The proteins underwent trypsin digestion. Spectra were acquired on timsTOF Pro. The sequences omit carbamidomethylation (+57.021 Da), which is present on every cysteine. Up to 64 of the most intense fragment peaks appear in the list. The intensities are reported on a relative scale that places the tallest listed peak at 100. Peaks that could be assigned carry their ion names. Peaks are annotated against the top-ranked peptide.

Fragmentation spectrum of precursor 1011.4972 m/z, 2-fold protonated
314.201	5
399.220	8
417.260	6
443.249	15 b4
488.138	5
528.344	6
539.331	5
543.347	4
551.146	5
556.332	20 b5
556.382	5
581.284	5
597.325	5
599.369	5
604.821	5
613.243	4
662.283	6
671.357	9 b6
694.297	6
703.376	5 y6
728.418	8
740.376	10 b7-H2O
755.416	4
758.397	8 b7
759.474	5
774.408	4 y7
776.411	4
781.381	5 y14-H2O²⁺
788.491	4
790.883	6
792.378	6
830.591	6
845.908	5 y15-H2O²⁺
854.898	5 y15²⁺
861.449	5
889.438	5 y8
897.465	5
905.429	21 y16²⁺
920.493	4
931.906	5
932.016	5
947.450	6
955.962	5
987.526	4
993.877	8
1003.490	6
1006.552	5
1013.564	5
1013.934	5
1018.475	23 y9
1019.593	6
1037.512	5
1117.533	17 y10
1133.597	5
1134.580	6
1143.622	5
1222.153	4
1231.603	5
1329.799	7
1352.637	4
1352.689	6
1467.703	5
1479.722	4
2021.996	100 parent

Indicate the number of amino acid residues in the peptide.
Number of residues: 18.

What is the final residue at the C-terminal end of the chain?
Arginine [R].

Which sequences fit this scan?
LVTELDSFVEDADTAIQR
Probability correct: 99%

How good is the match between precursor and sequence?
Theoretical m/z = 1011.5049, thus error = -7.6 ppm.